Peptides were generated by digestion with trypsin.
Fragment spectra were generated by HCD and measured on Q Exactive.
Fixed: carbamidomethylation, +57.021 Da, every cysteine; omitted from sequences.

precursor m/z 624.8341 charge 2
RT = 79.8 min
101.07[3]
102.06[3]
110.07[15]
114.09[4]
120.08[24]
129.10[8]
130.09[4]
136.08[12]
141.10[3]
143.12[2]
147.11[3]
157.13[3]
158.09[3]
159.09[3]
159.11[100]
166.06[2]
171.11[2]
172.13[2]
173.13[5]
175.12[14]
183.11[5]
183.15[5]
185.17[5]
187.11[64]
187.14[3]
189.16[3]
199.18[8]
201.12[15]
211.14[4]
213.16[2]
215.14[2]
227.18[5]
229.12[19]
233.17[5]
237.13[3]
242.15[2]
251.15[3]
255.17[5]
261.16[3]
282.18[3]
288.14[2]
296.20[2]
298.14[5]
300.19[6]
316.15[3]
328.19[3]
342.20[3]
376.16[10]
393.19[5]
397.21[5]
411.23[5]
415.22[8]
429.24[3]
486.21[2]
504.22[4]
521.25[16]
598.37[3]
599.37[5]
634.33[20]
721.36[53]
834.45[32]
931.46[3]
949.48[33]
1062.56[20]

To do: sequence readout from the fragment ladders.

A precursor at m/z 624.8341 with charge 2+ means a neutral mass of 1247.654 Da.

y series, C-terminal end first, starting from the mass of water plus a proton (19.018):
y1 175.12: +156.10 = R
y(n) 393.19: +218.07 = possibly A + M(+15.99), or M + S (order not shown)
y(n) 521.25: +128.06 = Q
y(n) 634.33: +113.08 = L/I
y(n) 721.36: +87.03 = S
y(n) 834.45: +113.09 = L/I
y(n) 949.48: +115.03 = D
y(n) 1062.56: +113.08 = L/I
How far from the last y ion to MH+? 186.10 = possibly S + V (order not shown)

In the b series, reading runs from the N-terminus and begins at a proton (1.007):
b2 187.11: +186.10 = possibly S + V (order not shown)
b3 300.19: +113.08 = L/I
b4 415.22: +115.03 = D

What the steps support is {186.10}LDLSLQ{218.07}R; they leave the rest open. Mass does not tell L from I, so L stands for either.

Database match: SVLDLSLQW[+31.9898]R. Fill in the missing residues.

The gap of 186.10 is SV, calculated 186.100.
The gap of 218.07 is W[+31.9898], calculated 218.069.
Peptide mass: 1247.651 Da (calculated).

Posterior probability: 90%
Peak labels:
- immonium Q, 101.07
- y1-NH3, 158.09
- immonium W, 159.09
- a2, 159.11
- LS-CO internal, 173.13
- y1, 175.12
- LS-H2O internal, 183.11
- VL-CO internal, 185.17
- b2, 187.11
- LS internal, 201.12
- VL internal, 213.16
- LD internal, 229.12
- LQ internal, 242.15
- b3-H2O, 282.18
- DLS-H2O internal, 298.14
- b3, 300.19
- DLS internal, 316.15
- VLD internal, 328.19
- LDL internal, 342.20
- y2-NH3, 376.16
- y2, 393.19
- b4-H2O, 397.21
- b4, 415.22
- LDLS internal, 429.24
- y3-NH3, 504.22
- y3, 521.25
- y4, 634.33
- y5, 721.36
- y6, 834.45
- y7-H2O, 931.46
- y7, 949.48
- y8, 1062.56